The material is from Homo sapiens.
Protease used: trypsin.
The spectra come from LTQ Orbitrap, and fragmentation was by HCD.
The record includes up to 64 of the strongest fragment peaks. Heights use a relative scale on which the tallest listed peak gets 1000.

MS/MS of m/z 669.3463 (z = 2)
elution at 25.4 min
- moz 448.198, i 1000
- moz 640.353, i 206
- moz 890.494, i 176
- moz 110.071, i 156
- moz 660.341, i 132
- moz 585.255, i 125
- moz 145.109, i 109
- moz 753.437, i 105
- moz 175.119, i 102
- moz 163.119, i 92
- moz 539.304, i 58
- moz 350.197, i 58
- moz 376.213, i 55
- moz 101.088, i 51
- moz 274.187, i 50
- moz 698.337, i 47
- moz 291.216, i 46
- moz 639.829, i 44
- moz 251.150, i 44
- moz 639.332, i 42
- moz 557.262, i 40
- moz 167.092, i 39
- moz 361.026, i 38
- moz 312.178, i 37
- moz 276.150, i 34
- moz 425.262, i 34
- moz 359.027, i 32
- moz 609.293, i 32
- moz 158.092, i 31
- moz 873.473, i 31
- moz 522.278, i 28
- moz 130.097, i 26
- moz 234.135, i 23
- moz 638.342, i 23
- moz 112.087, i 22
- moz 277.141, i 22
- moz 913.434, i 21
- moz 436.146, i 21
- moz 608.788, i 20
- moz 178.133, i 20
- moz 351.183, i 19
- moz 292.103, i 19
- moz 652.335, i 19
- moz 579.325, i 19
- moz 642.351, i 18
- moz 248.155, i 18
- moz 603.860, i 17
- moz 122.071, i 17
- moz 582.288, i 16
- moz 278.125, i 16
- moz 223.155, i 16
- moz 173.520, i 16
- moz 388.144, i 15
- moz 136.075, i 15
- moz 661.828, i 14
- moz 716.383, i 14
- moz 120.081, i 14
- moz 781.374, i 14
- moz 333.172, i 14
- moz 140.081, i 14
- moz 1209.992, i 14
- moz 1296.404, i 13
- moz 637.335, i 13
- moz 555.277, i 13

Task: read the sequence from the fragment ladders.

Given a precursor m/z of 669.3463 and a charge of 2+, the neutral mass equals 1336.678 Da.

y ladder, starting at 19.018 for water plus a proton, read from the C-terminus:
y1 175.119: +156.101 = R
y2 312.178: +137.059 = H
y3 425.262: +113.084 = L/I
y4 539.304: +114.042 = N
y5 640.353: +101.049 = T
y6 753.437: +113.084 = L/I
y7 890.494: +137.057 = H
How far from the last y ion to MH+? 447.19 = a gap, not read here

The b series is read from the N-terminus and starts from a proton (1.007):
b1 276.150: +275.143 = M with the terminal +144.10
b2 333.172: +57.022 = G
b3 448.198: +115.026 = D
b4 585.255: +137.057 = H
b5 698.337: +113.082 = L/I
b7 913.434: +215.097 = possibly N + T, or Q + S
The last b ion falls 406.24 short of MH+ minus water, which corresponds to a gap, not read here

Match = [iTRAQ4plex]-MGDHLTNLHR, mass (calc.) = 1336.679 Da. These steps cannot tell L from I.

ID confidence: high
Ions assigned:
448.198: b3
640.353: y5
890.494: y7
110.071: imm(H)
660.341: precursor-H2O(2+)
585.255: b4
145.109: cleaved tag
753.437: y6
175.119: y1
539.304: y4
698.337: b5
251.150: internal-HL
557.262: a4
312.178: y2
276.150: b1
425.262: y3
158.092: y1-NH3
873.473: y7-NH3
522.278: y4-NH3
112.087: imm(R-NH3)
913.434: b7
248.155: a1
582.288: b9(2+)
223.155: internal-HL-CO
781.374: b6-H2O
333.172: b2